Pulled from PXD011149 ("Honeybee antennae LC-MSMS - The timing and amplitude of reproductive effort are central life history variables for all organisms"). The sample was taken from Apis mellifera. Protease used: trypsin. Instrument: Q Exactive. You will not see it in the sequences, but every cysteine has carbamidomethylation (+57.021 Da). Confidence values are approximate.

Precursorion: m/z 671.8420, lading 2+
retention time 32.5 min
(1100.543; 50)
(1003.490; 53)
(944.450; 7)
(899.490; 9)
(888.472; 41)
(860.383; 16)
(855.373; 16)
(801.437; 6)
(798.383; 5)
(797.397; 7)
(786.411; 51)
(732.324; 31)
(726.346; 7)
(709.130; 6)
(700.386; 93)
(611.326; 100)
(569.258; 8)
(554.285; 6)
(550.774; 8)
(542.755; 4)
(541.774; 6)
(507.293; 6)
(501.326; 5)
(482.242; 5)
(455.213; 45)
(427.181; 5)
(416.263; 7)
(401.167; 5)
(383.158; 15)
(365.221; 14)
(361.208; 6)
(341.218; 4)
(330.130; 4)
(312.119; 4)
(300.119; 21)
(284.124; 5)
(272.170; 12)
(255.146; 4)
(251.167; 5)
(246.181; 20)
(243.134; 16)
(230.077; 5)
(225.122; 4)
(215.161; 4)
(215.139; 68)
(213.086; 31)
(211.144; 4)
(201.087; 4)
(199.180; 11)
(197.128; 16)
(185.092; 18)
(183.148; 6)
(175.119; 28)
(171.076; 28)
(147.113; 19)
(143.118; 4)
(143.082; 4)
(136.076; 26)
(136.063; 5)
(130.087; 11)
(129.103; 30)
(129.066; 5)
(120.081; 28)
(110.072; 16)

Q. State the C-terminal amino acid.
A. It is lysine (K).

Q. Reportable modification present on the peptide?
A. No modifications to list.

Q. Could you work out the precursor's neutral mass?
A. A neutral mass of 1341.669 Da follows from (m/z − 1.00728) × 2.

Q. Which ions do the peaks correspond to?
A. 147.11 is y1, 246.18 is y2, 361.21 is y3, 700.39 is y6, 801.44 is y7, 888.47 is y8, 1003.49 is y9, 1100.54 is y10, 550.77 is y10(2+), 243.13 is b2, 455.21 is b4, 129.10 is y1-H2O, 130.09 is y1-NH3, 541.77 is y10-H2O(2+), 225.12 is b2-H2O, 215.14 is a2, 183.15 is internal IP-CO, 185.09 is internal PD-CO, 211.14 is internal IP, 213.09 is internal PD, 300.12 is internal PDS, 401.17 is internal PDST, 554.29 is internal PLEDV

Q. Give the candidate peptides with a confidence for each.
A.
1. EIPDSTPLEDVK, almost certain, 99%

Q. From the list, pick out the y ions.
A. y1, y2, y3, y6, y7, y8, y9 and y10.

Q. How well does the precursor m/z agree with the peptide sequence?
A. The theoretical m/z is 671.8405, which gives an error of +2.3 ppm.

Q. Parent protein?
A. La-related protein 4 isoform X1 (LOC411476, A0A7M7MN56), residues 200 to 211.

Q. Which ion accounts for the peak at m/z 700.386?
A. Ion y6 is the peak at m/z 700.386: the last 6 residues (PLEDVK), charge 1+.